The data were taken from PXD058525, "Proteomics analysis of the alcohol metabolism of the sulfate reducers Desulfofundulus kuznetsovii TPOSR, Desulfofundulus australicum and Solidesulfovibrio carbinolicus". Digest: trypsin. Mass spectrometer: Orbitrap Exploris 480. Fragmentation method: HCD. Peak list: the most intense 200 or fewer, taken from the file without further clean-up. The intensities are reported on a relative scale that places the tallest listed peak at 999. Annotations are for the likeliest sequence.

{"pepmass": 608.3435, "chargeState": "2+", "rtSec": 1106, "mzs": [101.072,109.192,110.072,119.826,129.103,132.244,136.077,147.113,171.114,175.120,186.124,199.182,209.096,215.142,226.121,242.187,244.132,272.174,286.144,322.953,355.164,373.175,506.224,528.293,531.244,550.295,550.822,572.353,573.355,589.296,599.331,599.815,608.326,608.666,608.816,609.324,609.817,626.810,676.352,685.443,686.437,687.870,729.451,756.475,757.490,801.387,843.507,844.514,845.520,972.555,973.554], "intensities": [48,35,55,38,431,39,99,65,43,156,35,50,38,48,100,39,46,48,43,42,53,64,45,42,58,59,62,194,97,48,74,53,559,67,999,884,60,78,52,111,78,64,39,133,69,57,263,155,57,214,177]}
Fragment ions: y1 (175.12), y6 (572.35), y7 (685.44), y8 (756.48), y9 (843.51), y10 (972.56), y11++ (550.82), b2 (244.13), b3 (373.18), b5 (531.24), b2-H2O (226.12), b3-H2O (355.16), p-H2O++ (599.33), IG internal (171.11), y6 isotope (573.36), y9 isotope (844.51), y9 2nd isotope (845.52), y10 isotope (973.55)
Peptide candidates:
1. DKESAIGGIVAR [very strong, 99%]
PTMs: none; Molecular formula: C51H90N16O18; Theoretical neutral mass: 1214.6619 Da; Bond coverage: 7 of 11; Observed mass: 1214.672 Da